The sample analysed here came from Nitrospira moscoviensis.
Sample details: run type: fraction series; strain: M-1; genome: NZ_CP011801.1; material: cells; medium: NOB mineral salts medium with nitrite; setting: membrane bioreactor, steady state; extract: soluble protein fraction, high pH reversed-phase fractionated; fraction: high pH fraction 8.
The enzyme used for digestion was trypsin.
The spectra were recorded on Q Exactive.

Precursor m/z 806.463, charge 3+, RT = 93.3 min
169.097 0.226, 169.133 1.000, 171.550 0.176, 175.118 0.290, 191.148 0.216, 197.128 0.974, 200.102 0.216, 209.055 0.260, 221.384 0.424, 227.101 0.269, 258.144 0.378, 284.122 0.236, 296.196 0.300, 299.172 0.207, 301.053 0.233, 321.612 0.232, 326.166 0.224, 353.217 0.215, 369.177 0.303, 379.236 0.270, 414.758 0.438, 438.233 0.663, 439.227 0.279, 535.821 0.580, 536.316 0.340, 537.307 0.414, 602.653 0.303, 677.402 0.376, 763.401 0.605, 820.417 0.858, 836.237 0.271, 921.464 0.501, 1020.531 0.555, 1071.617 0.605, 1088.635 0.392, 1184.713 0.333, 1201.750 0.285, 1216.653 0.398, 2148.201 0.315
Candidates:
* QAVLLLHALELPVVTGPEVYQK (probable, 90%)
Mods: none
Calculated mass: 2416.3730 Da
Share of listed intensity explained: 67%
Bonds covered: 10 of 21
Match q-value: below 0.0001
Taxon: Nitrospira moscoviensis
Residues the ladder does not order: Q1-A2, L4-E10, P12-V13, P17-E18, Y20-K22
Assigned peaks: internal-PV-CO 169.133, internal-PV 197.128, b2 200.102, internal-PE 227.101, y2-NH3 258.144, internal-GPE 284.122, internal-PVV 296.196, b3 299.172, b7-H2O++ 379.236, b8-H2O++ 414.758, y3 438.233, b10-H2O++ 535.821, b10-NH3++ 536.316, y4 537.307, y6 763.401, y7 820.417, y8 921.464, y9 1020.531, b10-NH3 1071.617, b10 1088.635, y11 1216.653